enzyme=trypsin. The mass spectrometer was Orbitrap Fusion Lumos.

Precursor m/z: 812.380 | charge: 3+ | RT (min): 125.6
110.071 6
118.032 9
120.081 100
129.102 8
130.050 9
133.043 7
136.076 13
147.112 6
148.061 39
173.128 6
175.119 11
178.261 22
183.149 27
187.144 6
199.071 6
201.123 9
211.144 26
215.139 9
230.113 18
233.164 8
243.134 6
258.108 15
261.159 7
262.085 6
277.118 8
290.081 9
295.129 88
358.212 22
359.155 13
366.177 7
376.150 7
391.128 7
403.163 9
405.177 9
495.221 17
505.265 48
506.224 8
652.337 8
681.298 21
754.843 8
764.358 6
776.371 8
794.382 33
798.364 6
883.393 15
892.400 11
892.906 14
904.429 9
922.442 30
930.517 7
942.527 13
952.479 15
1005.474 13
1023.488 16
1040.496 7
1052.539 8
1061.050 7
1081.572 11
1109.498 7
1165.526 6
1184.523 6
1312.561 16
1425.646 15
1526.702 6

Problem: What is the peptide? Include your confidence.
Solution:
1. EVHEWLQTC[+57.0215]ELTQEFPLFE [99%]

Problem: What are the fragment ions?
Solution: 110.07 (immonium H), 120.08 (immonium F), 130.05 (y1-H2O), 133.04 (immonium C(cam)), 148.06 (y1), 183.15 (int. PL-CO), 187.14 (int. LT-CO), 201.12 (a2), 211.14 (int. PL), 215.14 (int. LT), 230.11 (int. QT), 233.16 (int. LF-CO), 243.13 (int. EL), 258.11 (int. QE), 261.16 (int. LF), 262.09 (int. TC[+57.0215]), 277.12 (y2-H2O), 290.08 (int. C[+57.0215]E), 295.13 (y2), 358.21 (int. FPL), 359.16 (int. TQE), 366.18 (b3), 391.13 (int. TC[+57.0215]E), 403.16 (int. C[+57.0215]EL), 405.18 (int. QEF), 495.22 (b4), 505.27 (y4), 506.22 (int. TQEF), 652.34 (y5), 681.30 (b5), 754.84 (b12-H2O++), 776.37 (b6-H2O), 794.38 (b6), 883.39 (b14-H2O++), 892.40 (b14++), 892.91 (b14++ 13C), 904.43 (b7-H2O), 922.44 (b7), 1005.47 (b8-H2O), 1023.49 (b8), 1312.56 (b10), 1425.65 (b11), 1526.70 (b12)

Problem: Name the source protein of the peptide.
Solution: Glycerol-3-phosphate dehydrogenase [NAD(+)] 2, mitochondrial (GPD2, P41911), residues 395 to 413.

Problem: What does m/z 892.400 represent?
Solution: The ion at m/z 892.400 is b14++, corresponding to the first 14 residues (EVHEWLQTCELTQE), charge 2+.